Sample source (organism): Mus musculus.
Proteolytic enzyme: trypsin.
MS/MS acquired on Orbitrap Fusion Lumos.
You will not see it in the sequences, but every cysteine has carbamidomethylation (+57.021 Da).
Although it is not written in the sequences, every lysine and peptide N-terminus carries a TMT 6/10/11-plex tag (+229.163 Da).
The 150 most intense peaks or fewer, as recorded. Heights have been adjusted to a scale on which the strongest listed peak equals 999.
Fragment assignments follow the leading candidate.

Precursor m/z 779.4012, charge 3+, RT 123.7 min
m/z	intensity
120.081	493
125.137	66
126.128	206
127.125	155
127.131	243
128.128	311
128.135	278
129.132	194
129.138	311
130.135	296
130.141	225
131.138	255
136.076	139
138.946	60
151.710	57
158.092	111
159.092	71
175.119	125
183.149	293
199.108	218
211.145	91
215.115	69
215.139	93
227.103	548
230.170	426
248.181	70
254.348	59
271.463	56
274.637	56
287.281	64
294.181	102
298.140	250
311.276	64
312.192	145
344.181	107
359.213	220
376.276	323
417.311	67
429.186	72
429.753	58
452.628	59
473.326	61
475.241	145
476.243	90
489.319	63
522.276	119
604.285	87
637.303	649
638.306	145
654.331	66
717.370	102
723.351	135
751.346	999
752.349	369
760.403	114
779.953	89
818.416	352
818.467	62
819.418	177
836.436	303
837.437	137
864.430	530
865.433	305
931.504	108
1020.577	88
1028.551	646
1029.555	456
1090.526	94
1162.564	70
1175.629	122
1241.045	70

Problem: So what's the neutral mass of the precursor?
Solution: (m/z − 1.00728) × 3 = 2335.182 Da.

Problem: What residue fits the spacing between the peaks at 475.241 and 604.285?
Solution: The two peaks differ by 129.044; this matches glutamate (E), residue mass 129.043.

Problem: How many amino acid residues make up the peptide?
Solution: Number of residues: 18.

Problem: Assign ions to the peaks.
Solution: 751.346 -> b4; 637.303 -> b3; 1028.551 -> y9; 227.103 -> internal PE; 864.430 -> b5; 120.081 -> immonium F; 1029.555 -> y9 isotope; 230.170 -> whole tag; 752.349 -> b4 isotope; 818.416 -> y7; 129.138 -> reporter; 128.128 -> reporter; 865.433 -> b5 isotope; 836.436 -> a5; 130.135 -> reporter; 183.149 -> internal LP-CO; 128.135 -> reporter; 131.138 -> reporter; 298.140 -> internal PEA; 127.131 -> reporter; 130.141 -> reporter; 359.213 -> b1; 199.108 -> internal PE-CO; 126.128 -> reporter; 129.132 -> reporter; 819.418 -> y7 isotope; 127.125 -> reporter; 312.192 -> internal PIT; 638.306 -> b3 isotope; 475.241 -> y4; 136.076 -> immonium Y; 837.437 -> a5 isotope; 723.351 -> a4; 175.119 -> y1; 1175.629 -> y10; 522.276 -> b2; 158.092 -> y1-NH3; 931.504 -> y8; 344.181 -> internal TLE; 294.181 -> internal PIT-H2O; 717.370 -> y6; 1090.526 -> b7; 215.139 -> internal IT; 211.145 -> internal LP; 476.243 -> y4 isotope; 604.285 -> y5; 159.092 -> immonium W; 215.115 -> y2-NH3

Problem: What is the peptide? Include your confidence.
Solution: {"EYDNLPEAFPITLEWGGR": "99%"}

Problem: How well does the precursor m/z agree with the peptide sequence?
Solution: m/z calculated: 779.3969. Resulting error: +5.6 ppm.

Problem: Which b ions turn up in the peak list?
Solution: b1, b2, b3, b4, b5 and b7.